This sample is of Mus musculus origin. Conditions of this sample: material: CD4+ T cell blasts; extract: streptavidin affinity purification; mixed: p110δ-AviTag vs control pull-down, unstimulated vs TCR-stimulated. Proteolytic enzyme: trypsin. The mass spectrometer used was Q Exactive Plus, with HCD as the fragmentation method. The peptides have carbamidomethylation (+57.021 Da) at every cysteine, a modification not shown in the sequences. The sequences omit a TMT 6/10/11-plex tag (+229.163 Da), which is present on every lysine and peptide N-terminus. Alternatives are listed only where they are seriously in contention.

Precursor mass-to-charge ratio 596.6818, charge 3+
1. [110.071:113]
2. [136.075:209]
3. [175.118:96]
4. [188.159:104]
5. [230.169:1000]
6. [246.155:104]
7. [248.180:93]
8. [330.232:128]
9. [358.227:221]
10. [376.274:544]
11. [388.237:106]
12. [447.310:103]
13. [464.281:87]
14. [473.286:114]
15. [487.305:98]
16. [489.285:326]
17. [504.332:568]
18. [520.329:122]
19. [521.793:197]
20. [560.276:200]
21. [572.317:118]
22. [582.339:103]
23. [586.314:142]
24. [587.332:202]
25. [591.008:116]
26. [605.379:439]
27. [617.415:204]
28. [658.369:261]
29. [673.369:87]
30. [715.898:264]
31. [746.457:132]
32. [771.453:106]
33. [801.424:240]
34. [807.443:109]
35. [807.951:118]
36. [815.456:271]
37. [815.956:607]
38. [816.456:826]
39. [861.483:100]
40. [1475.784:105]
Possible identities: {"QTQALRDELQK": "99%"}
Molecular formula: C71[13C]8H136N20[15N]2O24
Error: -4.0 ppm
Explained intensity: 45%
Bond coverage: 9 of 10
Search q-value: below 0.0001
Taxon: Mus musculus
What each peak is: 230.17 -> tag ion, 330.23 -> a1, 358.23 -> b1, 376.27 -> y1, 464.28 -> b6 2+, 487.31 -> y2-NH3, 504.33 -> y2, 521.79 -> b7 2+, 586.31 -> b8 2+, 587.33 -> b3, 591.01 -> precursor-NH3 3+, 617.42 -> y3, 658.37 -> b4, 746.46 -> y4, 771.45 -> b5, 861.48 -> y5